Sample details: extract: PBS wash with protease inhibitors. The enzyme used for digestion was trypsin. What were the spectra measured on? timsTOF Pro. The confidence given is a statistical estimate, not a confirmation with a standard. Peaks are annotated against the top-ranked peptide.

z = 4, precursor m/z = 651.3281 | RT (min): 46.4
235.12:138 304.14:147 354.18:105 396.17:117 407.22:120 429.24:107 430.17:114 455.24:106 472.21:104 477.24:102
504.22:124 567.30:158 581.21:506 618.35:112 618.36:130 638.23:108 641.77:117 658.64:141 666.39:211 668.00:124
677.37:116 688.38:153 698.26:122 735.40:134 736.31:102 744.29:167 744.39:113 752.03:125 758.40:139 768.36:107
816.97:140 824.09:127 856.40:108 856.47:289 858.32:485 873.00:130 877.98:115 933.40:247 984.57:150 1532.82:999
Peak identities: 688.38 y5 | 856.47 y7 | 984.57 y8 | 666.39 y11(2+) | 1532.82 y13 | 873.00 y15(2+) | 235.12 b2 | 581.21 b5 | 744.29 b6 | 858.32 b7 | 758.40 y13-NH3(2+)
Match: HPEC[Carbamidomethyl]GYNLVNSPHLKPAWVLDR
Match confidence: 90%
Modifications: carbamidomethylation on C4
Formula: C117H176N34O32S
Calculated monoisotopic mass: 2601.2911 Da